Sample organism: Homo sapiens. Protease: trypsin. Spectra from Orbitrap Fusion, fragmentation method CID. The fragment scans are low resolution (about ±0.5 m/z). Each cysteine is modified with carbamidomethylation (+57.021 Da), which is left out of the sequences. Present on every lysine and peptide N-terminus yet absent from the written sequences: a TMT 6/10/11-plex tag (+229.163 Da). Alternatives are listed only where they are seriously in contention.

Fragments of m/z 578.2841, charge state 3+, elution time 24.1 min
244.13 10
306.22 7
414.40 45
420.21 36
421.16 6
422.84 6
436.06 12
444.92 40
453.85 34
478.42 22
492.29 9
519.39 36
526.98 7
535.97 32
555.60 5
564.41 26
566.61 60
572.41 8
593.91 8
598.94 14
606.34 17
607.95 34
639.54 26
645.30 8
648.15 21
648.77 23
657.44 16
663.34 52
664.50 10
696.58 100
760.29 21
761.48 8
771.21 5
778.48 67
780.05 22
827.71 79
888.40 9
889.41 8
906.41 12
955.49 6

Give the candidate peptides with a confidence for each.
#1 VYFGMQDGSVNMR (confidence 99%)

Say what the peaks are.
696.58 is b4, 827.71 is b5, 778.48 is y7, 663.34 is y6, 420.21 is y3, 519.39 is y4, 453.85 is y8^2+, 607.95 is b9^2+, 535.97 is b7^2+, 639.54 is b3, 564.41 is b8^2+, 478.42 is b6^2+, 780.05 is b12^2+, 606.34 is y5, 657.44 is b10^2+, 598.94 is b9-H2O^2+, 906.41 is y8, 664.50 is y6 isotope, 492.29 is b2, 572.41 is p-H2O^3+, 306.22 is y2, 526.98 is b7-H2O^2+, 955.49 is b6, 421.16 is y3 isotope, 771.21 is b12-H2O^2+, 555.60 is b8-H2O^2+